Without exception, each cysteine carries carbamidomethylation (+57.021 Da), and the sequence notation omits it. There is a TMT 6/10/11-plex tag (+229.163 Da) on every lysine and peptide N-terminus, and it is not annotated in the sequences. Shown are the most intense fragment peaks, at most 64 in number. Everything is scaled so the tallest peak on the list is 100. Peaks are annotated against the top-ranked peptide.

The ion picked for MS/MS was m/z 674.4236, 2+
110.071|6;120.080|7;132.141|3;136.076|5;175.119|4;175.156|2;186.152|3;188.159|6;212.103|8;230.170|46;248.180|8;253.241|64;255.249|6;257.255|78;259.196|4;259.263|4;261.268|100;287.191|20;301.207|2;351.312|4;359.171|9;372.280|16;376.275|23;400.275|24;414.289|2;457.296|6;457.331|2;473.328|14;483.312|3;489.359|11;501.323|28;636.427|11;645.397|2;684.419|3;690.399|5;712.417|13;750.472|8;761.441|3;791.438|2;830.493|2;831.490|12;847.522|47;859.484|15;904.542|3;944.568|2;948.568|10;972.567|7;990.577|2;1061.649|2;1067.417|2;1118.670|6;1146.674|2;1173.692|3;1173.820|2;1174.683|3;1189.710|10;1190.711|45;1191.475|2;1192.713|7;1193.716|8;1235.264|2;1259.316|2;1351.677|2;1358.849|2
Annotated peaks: y1+ 376.275; y2+ 489.359; y3+ 636.427; y4+ 750.472; y5+ 847.522; y6+ 948.568; y7+ 1061.649; b1+ 287.191; b2+ 400.275; b3+ 501.323; b5+ 712.417; b6+ 859.484; b7+ 972.567; y5-NH3+ 830.493; b3-H2O+ 483.312; a1+ 259.196; a2+ 372.280; a3+ 473.328; a5+ 684.419; a6+ 831.490; int(PNF) 359.171; Imm-F 120.080; whole tag 230.170
First choice: GLTPNFLK, probability 99%
Molecular formula: C58[13C]8H108N12[15N]2O15
Error: -0.1 ppm
Bond coverage: 7 of 7
Neutral mass: 1346.833 Da
Order not fixed by the main ion series: none

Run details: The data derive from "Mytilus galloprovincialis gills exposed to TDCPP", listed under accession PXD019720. Taxon: Mytilus galloprovincialis. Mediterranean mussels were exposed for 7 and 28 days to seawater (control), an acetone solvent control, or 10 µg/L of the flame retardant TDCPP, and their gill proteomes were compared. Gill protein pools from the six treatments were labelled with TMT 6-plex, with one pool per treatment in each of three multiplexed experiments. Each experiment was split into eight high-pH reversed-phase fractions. The sample: run type: fraction series; material: gills; mixed conditions: control, solvent control (acetone) and TDCPP 10 µg/L at 7 and 28 days; extract: high pH reversed-phase peptide fraction; fraction: fraction 8. Protease used: trypsin. Measured on LTQ Orbitrap Elite.